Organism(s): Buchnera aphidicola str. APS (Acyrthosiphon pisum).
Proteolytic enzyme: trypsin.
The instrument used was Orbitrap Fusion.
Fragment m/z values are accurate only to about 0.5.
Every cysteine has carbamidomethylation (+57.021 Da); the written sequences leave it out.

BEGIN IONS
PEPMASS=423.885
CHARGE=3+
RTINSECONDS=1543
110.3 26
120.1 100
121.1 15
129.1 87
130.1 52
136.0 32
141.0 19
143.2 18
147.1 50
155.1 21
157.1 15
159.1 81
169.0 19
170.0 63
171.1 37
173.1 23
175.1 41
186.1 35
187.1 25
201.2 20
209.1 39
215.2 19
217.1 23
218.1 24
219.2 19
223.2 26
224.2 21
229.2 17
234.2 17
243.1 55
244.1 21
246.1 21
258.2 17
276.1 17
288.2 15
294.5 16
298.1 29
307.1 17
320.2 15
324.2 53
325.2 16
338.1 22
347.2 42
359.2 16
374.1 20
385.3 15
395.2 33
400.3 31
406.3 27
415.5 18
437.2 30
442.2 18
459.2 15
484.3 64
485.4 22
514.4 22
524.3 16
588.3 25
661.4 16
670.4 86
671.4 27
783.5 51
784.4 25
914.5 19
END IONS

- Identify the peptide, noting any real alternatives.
  IGANMIWHAEK, probability 99%

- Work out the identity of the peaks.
  129.1 is y1-H2O; 143.2 is a2; 147.1 is y1; 159.1 is imm. W; 258.2 is y2-H2O; 276.1 is y2; 347.2 is y3; 484.3 is y4; 485.4 is y4 M+1; 670.4 is y5; 671.4 is y5 M+1; 783.5 is y6; 784.4 is y6 M+1; 914.5 is y7

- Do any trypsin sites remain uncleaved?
  Missed sites: 0.

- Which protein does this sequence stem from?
  Cysteine synthase (cysK, P57171), residues 45 to 55.

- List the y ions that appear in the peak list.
  y1, y2, y3, y4, y5, y6 and y7.

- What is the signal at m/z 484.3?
  The peak at m/z 484.3 belongs to y4, i.e. the last 4 residues (HAEK), charge 1+.